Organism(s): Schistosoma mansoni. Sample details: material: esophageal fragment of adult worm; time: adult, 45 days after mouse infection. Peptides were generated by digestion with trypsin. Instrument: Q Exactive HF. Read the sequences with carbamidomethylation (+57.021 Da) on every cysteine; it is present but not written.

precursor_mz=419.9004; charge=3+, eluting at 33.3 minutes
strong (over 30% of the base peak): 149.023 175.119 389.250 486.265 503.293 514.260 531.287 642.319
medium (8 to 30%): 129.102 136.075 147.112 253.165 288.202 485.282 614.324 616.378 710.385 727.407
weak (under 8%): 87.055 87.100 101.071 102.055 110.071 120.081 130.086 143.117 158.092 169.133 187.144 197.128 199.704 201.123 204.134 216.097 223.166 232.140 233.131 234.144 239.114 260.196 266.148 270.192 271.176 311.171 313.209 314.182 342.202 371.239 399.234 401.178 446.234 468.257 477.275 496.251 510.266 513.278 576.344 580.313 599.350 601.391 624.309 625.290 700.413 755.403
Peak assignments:
175.119 y1 +R
288.202 y2 +L
389.250 y3 +T
503.293 y4 +N
616.378 y5 +L
270.192 b2 +LR
399.234 b3 +E
514.260 b4 +D
642.319 b5 +Q
755.403 b6 +L
158.092 y1-NH3
271.176 y2-NH3
485.282 y4-H2O
486.265 y4-NH3
599.350 y5-NH3
727.407 y6-NH3
253.165 b2-NH3
496.251 b4-H2O
624.309 b5-H2O
625.290 b5-NH3
371.239 a3
614.324 a5
216.097 internal-NT
401.178 internal-RED
87.055 imm. N
101.071 imm. Q
102.055 imm. E
Best hit: LREDQLNTLR (99%)
Molecular formula: C52H92N18O18
Theoretical neutral mass: 1256.6837 Da
Precursor mass error: -3.4 ppm
Cleavages seen: 8 of 9
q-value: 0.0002
Neutral mass: 1256.679 Da
Residues the ladder does not order: L1-R2